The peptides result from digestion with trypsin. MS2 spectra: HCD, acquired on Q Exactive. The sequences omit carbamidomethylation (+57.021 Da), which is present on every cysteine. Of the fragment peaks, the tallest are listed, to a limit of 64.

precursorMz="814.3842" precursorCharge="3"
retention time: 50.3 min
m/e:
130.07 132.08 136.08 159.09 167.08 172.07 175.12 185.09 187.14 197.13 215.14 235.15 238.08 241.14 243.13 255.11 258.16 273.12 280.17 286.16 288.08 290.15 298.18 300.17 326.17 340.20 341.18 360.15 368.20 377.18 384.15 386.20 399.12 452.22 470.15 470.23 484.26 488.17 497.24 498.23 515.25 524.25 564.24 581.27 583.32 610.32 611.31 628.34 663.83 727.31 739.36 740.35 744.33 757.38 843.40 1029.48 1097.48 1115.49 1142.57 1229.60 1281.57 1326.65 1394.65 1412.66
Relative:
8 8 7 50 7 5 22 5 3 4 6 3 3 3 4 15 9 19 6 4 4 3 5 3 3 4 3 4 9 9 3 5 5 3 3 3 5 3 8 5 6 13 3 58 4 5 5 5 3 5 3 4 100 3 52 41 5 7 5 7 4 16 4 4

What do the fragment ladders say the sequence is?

The neutral mass is 2440.131 Da for the 3+ precursor at m/z 814.3842.

We read the y series from the C-terminus, starting from water plus a proton (19.018):
y1 175.12: +156.10 = R
y2 290.15: +115.03 = D
y3 377.18: +87.03 = S
y4 524.25: +147.07 = F
y5 581.27: +57.02 = G
y6 744.33: +163.06 = Y
y7 843.40: +99.07 = V
y8 1029.48: +186.08 = W
y9 1142.57: +113.09 = L/I
y10 1229.60: +87.03 = S
y11 1326.65: +97.05 = P
Step from the final y ion to the whole peptide (MH+): 1114.49 = an unread stretch

Take a proton (1.007) as the start and read the b series from the N-terminus:
b2 172.07: +171.06 = possibly G + N (order not shown)
b3 273.12: +101.05 = T
b4 386.20: +113.08 = L/I
b5 515.25: +129.05 = E
b6 628.34: +113.09 = L/I
b7 757.38: +129.04 = a gap consistent with E
b? 1115.49: +358.11 = an unread stretch
b? 1412.66: +297.17 = an unread stretch

Combined: [171.06 Da]TLEL[129.04 Da][358.11 Da]PSLWVYGFSDR. These steps give only the mass of each gap. Leu and Ile weigh the same, so both are written L.

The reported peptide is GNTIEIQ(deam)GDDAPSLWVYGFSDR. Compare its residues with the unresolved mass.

The gap of 171.06 is GN, calculated 171.064.
The gap of 129.04 is Q(deam), calculated 129.043.
The gap of 358.11 is GDDA, calculated 358.112.
Total: 2440.118 Da calculated, 2440.131 Da from the precursor.

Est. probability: 99%
Assignments: 175.12 y1+, 290.15 y2+, 377.18 y3+, 524.25 y4+, 581.27 y5+, 744.33 y6+, 843.40 y7+, 1029.48 y8+, 1142.57 y9+, 1229.60 y10+, 1326.65 y11+, 663.83 y11++, 172.07 b2+, 273.12 b3+, 386.20 b4+, 515.25 b5+, 628.34 b6+, 757.38 b7+, 1115.49 b11+, 1412.66 b14+, 360.15 y3-NH3+, 564.24 y5-NH3+, 727.31 y6-NH3+, 255.11 b3-H2O+, 368.20 b4-H2O+, 497.24 b5-H2O+, 610.32 b6-H2O+, 611.31 b6-NH3+, 739.36 b7-H2O+, 740.35 b7-NH3+, 1097.48 b11-H2O+, 1281.57 b13-H2O+, 1394.65 b14-H2O+, 167.08 internal-PS-H2O, 185.09 internal-PS, 187.14 internal-TI-CO, 197.13 internal-TI-H2O, 215.14 internal-TI, 243.13 internal-IE, 258.16 internal-WV-CO, 280.17 internal-PSL-H2O, 286.16 internal-WV, 288.08 internal-GDD, 298.18 internal-PSL, 300.17 internal-LW, 484.26 internal-PSLW, 136.08 Imm-Y, 159.09 Imm-W